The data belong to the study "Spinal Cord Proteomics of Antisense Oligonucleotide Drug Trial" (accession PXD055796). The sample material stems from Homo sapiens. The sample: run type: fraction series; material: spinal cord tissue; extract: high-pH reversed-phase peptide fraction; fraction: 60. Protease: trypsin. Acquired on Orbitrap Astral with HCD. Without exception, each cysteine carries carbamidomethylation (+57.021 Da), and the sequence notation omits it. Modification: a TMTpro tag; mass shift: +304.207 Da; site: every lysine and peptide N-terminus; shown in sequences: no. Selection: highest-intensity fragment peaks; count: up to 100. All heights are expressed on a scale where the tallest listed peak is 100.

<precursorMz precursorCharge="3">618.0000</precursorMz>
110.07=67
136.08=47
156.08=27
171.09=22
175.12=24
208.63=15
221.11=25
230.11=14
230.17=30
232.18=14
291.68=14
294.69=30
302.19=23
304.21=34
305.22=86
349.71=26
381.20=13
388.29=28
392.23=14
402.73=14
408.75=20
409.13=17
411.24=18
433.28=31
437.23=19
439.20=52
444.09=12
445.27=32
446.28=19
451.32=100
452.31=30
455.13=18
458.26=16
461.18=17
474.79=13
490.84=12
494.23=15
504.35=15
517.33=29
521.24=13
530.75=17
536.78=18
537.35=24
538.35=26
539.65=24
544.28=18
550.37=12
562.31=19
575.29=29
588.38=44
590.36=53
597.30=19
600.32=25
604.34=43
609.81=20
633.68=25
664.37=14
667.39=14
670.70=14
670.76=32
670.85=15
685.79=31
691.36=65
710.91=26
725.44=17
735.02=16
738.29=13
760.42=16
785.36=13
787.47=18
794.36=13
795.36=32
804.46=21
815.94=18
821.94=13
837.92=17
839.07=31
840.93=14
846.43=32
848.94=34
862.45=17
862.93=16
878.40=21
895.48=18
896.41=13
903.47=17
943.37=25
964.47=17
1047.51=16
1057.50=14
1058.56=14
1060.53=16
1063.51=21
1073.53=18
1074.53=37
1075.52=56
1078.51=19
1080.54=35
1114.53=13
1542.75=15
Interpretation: QEELCTAQHK [confident]
Mods: only the fixed ones; Calculated monoisotopic mass: 1850.9806 Da; Mass error: -1.3 ppm; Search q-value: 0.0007; Measured neutral mass: 1850.978 Da
Annotated peaks: y1+ 451.32; y2+ 588.38; y2++ 294.69; y4+ 787.47; b1+ 433.28; b2+ 562.31; b3+ 691.36; b5+ 964.47; b6-H2O+ 1047.51; imm(H) 110.07; cleaved tag 305.22